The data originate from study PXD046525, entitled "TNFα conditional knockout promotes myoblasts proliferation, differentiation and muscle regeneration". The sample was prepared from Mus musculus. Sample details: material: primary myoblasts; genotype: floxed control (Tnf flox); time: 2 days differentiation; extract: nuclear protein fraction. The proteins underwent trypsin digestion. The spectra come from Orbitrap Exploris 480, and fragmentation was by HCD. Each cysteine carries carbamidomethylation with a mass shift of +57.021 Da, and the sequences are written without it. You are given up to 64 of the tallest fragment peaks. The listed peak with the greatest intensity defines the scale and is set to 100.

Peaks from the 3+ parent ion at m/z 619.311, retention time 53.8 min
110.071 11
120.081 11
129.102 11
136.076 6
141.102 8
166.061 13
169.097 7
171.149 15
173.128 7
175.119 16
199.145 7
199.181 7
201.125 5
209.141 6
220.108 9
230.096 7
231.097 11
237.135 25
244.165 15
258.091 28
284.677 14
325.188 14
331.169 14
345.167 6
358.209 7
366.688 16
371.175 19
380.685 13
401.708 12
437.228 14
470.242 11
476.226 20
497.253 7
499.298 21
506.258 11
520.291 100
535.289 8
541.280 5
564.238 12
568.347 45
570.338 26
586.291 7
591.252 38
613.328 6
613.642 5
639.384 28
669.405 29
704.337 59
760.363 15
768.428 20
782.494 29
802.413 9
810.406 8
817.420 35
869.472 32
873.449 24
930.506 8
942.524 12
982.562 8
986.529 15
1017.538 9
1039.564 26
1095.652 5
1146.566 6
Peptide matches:
* VHTDKEESLLLDWDR - secure, 99%
Mods: none; Formula: C81H126N22O28; Bond coverage: 9 of 14; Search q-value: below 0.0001; From protein: DNA topoisomerase 3-beta-1 (Top3b, Q9Z321); Position in protein: 247-261; Taxon: Mus musculus
Peak annotations: 704.337 is y5; 591.252 is y4; 817.420 is y6; 237.135 is b2; 476.226 is y3; 175.119 is y1; 110.071 is immonium H; 1017.538 is y8; 930.506 is y7; 810.406 is y13^2; 586.291 is y14^3; 209.141 is a2; 613.642 is prec-17^3
Probably co-isolated: VVPCLVAPVAGR, 2+, precursor 619.36. Ions: 199.145 is b2; 499.298 is y5; 570.338 is y6; 669.405 is y7; 782.494 is y8; 942.524 is y9